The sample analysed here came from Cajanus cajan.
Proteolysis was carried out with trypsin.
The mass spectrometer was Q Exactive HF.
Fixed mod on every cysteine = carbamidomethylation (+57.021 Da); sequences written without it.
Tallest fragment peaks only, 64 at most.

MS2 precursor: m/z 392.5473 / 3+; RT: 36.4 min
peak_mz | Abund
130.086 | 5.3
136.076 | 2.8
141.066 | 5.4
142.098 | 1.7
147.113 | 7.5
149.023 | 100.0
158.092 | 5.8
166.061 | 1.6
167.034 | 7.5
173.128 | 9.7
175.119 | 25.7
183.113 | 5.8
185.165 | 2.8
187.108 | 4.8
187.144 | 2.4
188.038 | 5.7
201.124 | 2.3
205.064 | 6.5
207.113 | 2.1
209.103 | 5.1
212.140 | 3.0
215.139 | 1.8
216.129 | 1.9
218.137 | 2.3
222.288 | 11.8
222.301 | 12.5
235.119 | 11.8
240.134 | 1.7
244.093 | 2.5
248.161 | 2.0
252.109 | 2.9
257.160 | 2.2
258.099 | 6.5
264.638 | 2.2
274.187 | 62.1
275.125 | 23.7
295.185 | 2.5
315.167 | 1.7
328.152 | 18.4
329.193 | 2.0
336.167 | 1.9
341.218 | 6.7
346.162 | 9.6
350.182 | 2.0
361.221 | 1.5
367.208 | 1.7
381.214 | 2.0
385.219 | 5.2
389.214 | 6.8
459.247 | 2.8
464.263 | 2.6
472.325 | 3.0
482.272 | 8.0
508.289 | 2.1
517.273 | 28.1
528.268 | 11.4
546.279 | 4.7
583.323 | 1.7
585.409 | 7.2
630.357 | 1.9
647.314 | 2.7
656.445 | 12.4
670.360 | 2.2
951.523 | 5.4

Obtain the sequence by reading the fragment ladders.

Precursor neutral mass is 1174.620 Da (m/z 392.5473, charge state 3+).

y series, reading in from the C-terminus, initial value water plus a proton (19.018):
y1 175.119: +156.101 = R
y2 274.187: +99.068 = V
y3 389.214: +115.027 = D
y ion 517.273: +128.059 = a gap that could be Q, or A + G
y ion 630.357: +113.084 = L/I
From the last y ion to the intact peptide (MH+): 545.27 = residues not identified by this step

Beginning at a proton (1.007), read the b ions from the N-terminus:
b2 275.125: +274.118 = maybe H + H
b3 346.162: +71.037 = A
b4 459.247: +113.085 = L/I
b5 546.279: +87.032 = S

Sequence with mass gaps: <gap 274.118>ALSL<gap 128.059>DVR. Leu and Ile weigh the same, so both are written L.

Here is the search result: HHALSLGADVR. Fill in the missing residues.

Gap 274.118 -> HH (274.118)
Gap 128.059 -> GA (128.059)
Peptide mass: 1174.621 Da (calculated).

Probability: 99%
Annotated peaks: 158.092 y1-NH3, 175.119 y1, 244.093 int GAD, 257.160 y2-NH3, 264.638 b5-H2O²⁺, 274.187 y2, 275.125 b2, 328.152 b3-H2O, 346.162 b3, 389.214 y3, 459.247 b4, 517.273 y5, 528.268 b5-H2O, 546.279 b5, 630.357 y6